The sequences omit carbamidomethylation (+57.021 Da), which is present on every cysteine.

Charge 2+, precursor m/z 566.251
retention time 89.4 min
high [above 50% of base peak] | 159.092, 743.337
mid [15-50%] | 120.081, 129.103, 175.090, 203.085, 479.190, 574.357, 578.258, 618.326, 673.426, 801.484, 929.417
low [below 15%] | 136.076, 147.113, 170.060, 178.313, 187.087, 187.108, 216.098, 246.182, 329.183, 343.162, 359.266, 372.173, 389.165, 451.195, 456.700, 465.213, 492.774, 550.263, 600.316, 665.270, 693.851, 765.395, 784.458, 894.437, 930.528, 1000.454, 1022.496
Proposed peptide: MAWPEDHVF (toss-up)
Precursor neutral mass: 1130.487 Da
Explained peaks:
| m/z | ion |
|---|---|
| 743.337 | y6 |
| 372.173 | y6 2+ |
| 929.417 | y7 |
| 465.213 | y7 2+ |
| 1000.454 | y8 |
| 203.085 | b2 |
| 389.165 | b3 |
| 175.090 | a2 |
| 479.190 | internal PEDH |
| 578.258 | internal PEDHV |
| 120.081 | Imm-F |
| 159.092 | Imm-W |

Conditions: Taxonomy: Homo sapiens. Experimental condition: method: Orbitrap Fusion Lumos, trypsin digest, EThcD. Proteins were proteolysed with trypsin. MS/MS fragmentation: HCD.